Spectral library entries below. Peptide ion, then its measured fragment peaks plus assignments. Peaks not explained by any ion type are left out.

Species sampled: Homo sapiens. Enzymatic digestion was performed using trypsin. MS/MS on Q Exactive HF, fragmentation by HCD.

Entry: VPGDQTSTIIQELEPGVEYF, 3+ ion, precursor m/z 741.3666
- (166.086, 52) [y1]
- (226.154, 22) [a3]
- (254.149, 35) [b3]
- (286.139, 9) [internal GVE]
- (329.149, 51) [y2]
- (371.190, 13) [internal IQE]
- (383.191, 100) [internal EPGV]
- (398.166, 8) [internal PGDQ]
- (497.232, 4) [b5]
- (500.237, 7) [internal QELE]
- (546.253, 29) [internal PGVEY]
- (711.331, 49) [y6]
- (768.350, 19) [b8-H2O]
- (786.359, 22) [b8]
- (899.445, 74) [b9]
- (1012.529, 47) [b10]
- (1140.587, 18) [b11]
- (1269.632, 25) [b12]
- (1511.762, 33) [b14]
Match confidence: 99%

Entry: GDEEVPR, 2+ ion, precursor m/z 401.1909
- (70.066, 17) [imm(P)]
- (72.082, 38) [imm(V)]
- (84.045, 10) [imm(E-H2O)]
- (88.040, 12) [imm(D)]
- (102.055, 36) [imm(E)]
- (112.087, 3) [imm(R-NH3)]
- (145.061, 33) [a2]
- (173.056, 54) [b2]
- (175.119, 31) [y1]
- (217.082, 6) [internal DE-CO]
- (241.082, 7) [internal EE-H2O]
- (245.076, 6) [internal DE]
- (255.145, 13) [y2-NH3]
- (259.092, 9) [internal EE]
- (272.172, 100) [y2]
- (284.087, 5) [b3-H2O]
- (302.098, 9) [b3]
- (371.240, 51) [y3]
- (374.121, 3) [internal DEE]
- (392.182, 8) [parent-H2O^2]
- (413.129, 4) [b4-H2O]
- (431.142, 4) [b4]
- (482.273, 6) [y4-H2O]
- (500.283, 49) [y4]
- (611.315, 14) [y5-H2O]
- (629.325, 37) [y5]
Match confidence: 98%

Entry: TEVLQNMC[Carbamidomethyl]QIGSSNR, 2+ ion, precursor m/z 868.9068
- (175.119, 37) [y1]
- (203.102, 22) [a2]
- (231.098, 92) [b2]
- (330.166, 87) [b3]
- (376.192, 15) [y3]
- (443.253, 15) [b4]
- (463.224, 17) [y4]
- (520.249, 100) [y5]
- (633.333, 38) [y6]
- (761.389, 25) [y7]
- (921.419, 63) [y8]
- (1052.454, 36) [y9]
- (1166.507, 74) [y10]
- (1277.549, 17) [y11-NH3]
- (1294.564, 69) [y11]
- (1407.645, 39) [y12]
Match confidence: 99%